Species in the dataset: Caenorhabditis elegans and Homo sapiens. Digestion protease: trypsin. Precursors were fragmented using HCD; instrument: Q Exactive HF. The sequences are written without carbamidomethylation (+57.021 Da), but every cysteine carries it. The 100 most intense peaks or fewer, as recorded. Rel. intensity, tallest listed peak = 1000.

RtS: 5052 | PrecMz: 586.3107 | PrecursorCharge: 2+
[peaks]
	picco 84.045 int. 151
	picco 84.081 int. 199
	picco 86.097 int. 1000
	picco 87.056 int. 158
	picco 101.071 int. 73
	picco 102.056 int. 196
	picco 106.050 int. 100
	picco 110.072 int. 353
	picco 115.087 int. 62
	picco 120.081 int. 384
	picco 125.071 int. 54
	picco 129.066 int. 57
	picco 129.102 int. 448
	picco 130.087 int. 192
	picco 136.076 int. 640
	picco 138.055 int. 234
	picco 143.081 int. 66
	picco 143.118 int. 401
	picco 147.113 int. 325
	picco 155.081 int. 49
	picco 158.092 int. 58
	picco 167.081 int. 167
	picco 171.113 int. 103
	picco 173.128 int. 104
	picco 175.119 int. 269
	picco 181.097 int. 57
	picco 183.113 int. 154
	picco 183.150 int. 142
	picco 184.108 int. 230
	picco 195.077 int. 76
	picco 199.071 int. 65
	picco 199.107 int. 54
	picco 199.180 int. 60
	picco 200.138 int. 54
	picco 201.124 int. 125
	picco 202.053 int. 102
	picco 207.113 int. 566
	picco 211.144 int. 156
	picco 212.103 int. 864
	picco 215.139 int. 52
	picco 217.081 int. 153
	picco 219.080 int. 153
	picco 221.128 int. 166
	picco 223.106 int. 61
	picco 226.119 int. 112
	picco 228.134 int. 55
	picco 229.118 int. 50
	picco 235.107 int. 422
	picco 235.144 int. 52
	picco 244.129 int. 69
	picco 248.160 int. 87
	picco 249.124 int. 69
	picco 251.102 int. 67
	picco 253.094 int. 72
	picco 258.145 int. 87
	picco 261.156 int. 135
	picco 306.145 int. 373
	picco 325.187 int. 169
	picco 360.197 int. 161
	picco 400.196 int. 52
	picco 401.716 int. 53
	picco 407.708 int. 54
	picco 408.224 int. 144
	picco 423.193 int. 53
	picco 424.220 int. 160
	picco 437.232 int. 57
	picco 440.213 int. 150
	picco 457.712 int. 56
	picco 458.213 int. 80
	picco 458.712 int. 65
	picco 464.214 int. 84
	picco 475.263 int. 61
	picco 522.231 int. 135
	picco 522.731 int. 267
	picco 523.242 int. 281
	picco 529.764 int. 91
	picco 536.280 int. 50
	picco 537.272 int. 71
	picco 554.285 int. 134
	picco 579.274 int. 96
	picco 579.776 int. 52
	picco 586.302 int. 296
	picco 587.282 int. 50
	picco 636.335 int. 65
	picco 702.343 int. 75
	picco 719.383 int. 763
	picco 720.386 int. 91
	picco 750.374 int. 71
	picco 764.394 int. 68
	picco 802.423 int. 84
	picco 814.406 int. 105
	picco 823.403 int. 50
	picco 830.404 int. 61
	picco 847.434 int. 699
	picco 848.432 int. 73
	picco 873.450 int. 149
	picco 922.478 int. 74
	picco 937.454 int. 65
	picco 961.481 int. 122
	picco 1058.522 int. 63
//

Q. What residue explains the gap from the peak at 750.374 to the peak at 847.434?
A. Subtraction gives 97.060, which matches the residue mass of proline (P) (97.053).

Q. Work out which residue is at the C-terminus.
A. Lysine [K].

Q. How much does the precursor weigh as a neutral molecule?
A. The m/z less the proton mass (1.00728), all multiplied by 2, is 1170.607 Da.

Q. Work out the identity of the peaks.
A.
mz,ion
84.081,Imm-K-NH3
86.097,Imm-L/I
87.056,Imm-N
120.081,Imm-F
129.102,y1-H2O
130.087,y1-NH3
147.113,y1
183.150,a2
211.144,b2
244.129,y2-NH3
261.156,y2
325.187,b3
408.224,y3
424.220,y7++
440.213,int PNID
523.242,y4
529.764,y9++
536.280,b5
587.282,int PNIDF
636.335,y5
750.374,y6
764.394,b7
830.404,y7-NH3
847.434,y7
848.432,y7 iso1
961.481,y8
1058.522,y9

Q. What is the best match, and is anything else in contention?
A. IPNPNIDFNK (confidence 99%)

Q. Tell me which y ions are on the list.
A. y1, y2, y3, y4, y5, y6, y7, y8 and y9.

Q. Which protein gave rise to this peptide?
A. InTestinal NeureXin-like (itx-1, O45000, Caenorhabditis elegans), residues 1524 to 1533.

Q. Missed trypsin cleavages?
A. None were missed.

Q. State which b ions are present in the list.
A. b2, b3, b5 and b7.